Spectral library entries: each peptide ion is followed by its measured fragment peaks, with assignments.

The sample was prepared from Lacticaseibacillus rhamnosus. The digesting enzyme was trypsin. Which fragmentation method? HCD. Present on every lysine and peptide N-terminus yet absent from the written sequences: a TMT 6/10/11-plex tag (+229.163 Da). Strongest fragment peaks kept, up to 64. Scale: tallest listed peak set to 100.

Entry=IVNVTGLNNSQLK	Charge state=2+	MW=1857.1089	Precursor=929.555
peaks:
[122.813,5]
[122.820,6]
[151.628,6]
[151.635,6]
[175.156,6]
[176.160,7]
[188.159,6]
[191.899,10]
[191.911,7]
[228.890,17]
[230.170,74] "cleaved tag"
[250.654,7]
[315.260,41] "a1"
[343.254,70] "b1"
[376.276,49] "y1"
[414.326,9] "a2"
[442.323,50] "b2"
[459.349,5]
[487.303,6]
[487.379,7]
[489.360,20] "y2"
[491.260,10]
[491.306,6]
[528.370,5] "a3"
[556.366,55] "b3"
[617.419,11] "y3"
[627.439,22] "a4"
[655.435,43] "b4"
[704.450,17] "y4"
[756.480,31] "b5"
[761.482,10]
[767.549,6]
[767.639,13]
[813.504,24] "b6"
[817.495,8]
[818.494,100] "y5"
[898.594,9] "a7"
[908.044,10]
[915.047,5]
[916.496,7]
[921.049,30] "precursor-NH3^2"
[921.543,68]
[926.589,43] "b7"
[933.521,70]
[1041.617,64]
[1046.598,7]
[1103.626,37]
[1155.658,12]
[1186.663,6] "y9-NH3"
[1204.673,53]
[1242.690,5]
[1303.737,18]
[1325.414,5]
[1325.598,6]
[1353.742,7]
[1370.742,11]
[1417.784,33]
[1483.836,10]
[1516.855,28]
[1629.933,10]
[1683.943,9]
[1684.950,12]
[1700.975,32]
[1701.974,65]
Match confidence: 90%

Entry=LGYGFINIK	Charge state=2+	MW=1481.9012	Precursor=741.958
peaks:
[122.826,6]
[122.837,9]
[122.850,8]
[150.384,7]
[151.650,10]
[151.657,6]
[151.669,6]
[175.156,6]
[176.160,7]
[188.160,7]
[190.343,10]
[191.910,7]
[191.930,11]
[191.941,11]
[191.957,5]
[212.007,5]
[228.895,18]
[230.170,100] "cleaved tag"
[243.130,5]
[248.574,5]
[248.681,6]
[250.697,12]
[252.262,5]
[282.114,5]
[315.259,22] "a1"
[343.254,42] "b1"
[376.277,46] "y1"
[400.276,19] "b2"
[477.275,8]
[487.163,6]
[487.216,6]
[487.294,15]
[489.361,17] "y2"
[491.326,8]
[491.373,13]
[535.344,15] "a3"
[563.339,20] "b3"
[603.404,35] "y3"
[620.360,20] "b4"
[677.305,5]
[716.485,16] "y4"
[732.951,10] "precursor-H2O^2"
[733.449,22] "precursor-NH3^2"
[739.433,22] "a5"
[761.362,15]
[767.430,30] "b5"
[767.760,28]
[852.131,6]
[863.553,7] "y5"
[880.514,28] "b6"
[920.580,23] "y6"
[994.554,30] "b7"
[1083.640,8] "y7"
[1107.640,12] "b8"
[1125.655,6]
[1140.663,44] "y8"
[1161.118,6]
[1253.743,17]
[1307.764,9]
[1308.767,12]
[1324.781,38]
[1325.785,95]
[1353.575,9]
[1481.001,5]
Match confidence: 99%

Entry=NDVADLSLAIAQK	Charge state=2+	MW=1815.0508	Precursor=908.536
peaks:
[117.344,14]
[122.827,47]
[122.838,16]
[150.279,13]
[150.300,14]
[150.307,26]
[150.379,15]
[151.635,26]
[190.346,28]
[191.892,18]
[191.910,15]
[191.920,55]
[191.940,18]
[228.897,49]
[230.170,100] "cleaved tag"
[248.636,15]
[250.662,56]
[331.389,17]
[376.275,32] "y1"
[459.240,71] "b2"
[487.269,31]
[487.308,45] "y2-NH3"
[487.353,16]
[491.311,67]
[504.333,28] "y2"
[507.044,18]
[546.931,16]
[558.309,32] "b3"
[560.292,16]
[572.289,17]
[575.371,60] "y3"
[630.357,15]
[669.267,17]
[673.260,16]
[688.387,19]
[688.455,29] "y4"
[744.372,86] "b5"
[759.498,24] "y5"
[761.378,23]
[761.461,51]
[767.619,56]
[767.721,40]
[810.047,16]
[853.490,16]
[910.464,59]
[944.488,19] "b7"
[1072.697,27] "y8"
[1128.611,29] "b9"
[1258.754,19] "y10"
[1325.486,32]
[1325.687,25]
[1353.547,22]
[1353.736,29]
[1411.313,21]
[1658.921,42]
[1659.938,48]
Match confidence: 99%